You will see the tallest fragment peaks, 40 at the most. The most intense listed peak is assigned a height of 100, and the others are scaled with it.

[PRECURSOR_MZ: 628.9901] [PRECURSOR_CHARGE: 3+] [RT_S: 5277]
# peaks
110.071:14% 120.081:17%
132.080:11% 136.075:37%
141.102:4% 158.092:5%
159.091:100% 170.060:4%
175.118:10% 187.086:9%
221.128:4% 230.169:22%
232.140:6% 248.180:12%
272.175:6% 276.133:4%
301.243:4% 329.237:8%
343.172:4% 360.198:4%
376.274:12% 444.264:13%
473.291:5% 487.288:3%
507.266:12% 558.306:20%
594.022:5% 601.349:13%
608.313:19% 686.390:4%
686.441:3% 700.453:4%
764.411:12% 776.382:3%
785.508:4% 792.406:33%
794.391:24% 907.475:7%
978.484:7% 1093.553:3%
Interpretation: (+229.16)-VDNAYWLWTFQGR
Chance of being right: 99%
Formula: C87[13C]4H126N21[15N]O22
Calculated mass: 1883.9522 Da
Mass error: -2.0 ppm
Bond coverage: 11 of 12
Species: Mus musculus
Fragment assignments: 120.081 is F immonium, 136.075 is Y immonium, 158.092 is y1-NH3, 159.091 is W immonium, 175.118 is y1, 230.169 is whole tag, 232.140 is y2, 276.133 is int. FQ, 301.243 is a1, 329.237 is b1, 343.172 is y3-NH3, 360.198 is y3, 444.264 is b2, 507.266 is y4, 558.306 is b3, 608.313 is y5, 764.411 is a5, 776.382 is y6-H2O, 792.406 is b5, 794.391 is y6, 907.475 is y7, 978.484 is b6, 1093.553 is y8

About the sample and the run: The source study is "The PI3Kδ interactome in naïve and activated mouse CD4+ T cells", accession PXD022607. Sample origin: Mus musculus. Sample details: material: CD4+ T cell blasts; extract: streptavidin affinity purification; mixed: p110δ-AviTag vs control pull-down, unstimulated vs TCR-stimulated. Protease: trypsin. Mass spectrometer: Q Exactive Plus. Fragmentation method: HCD.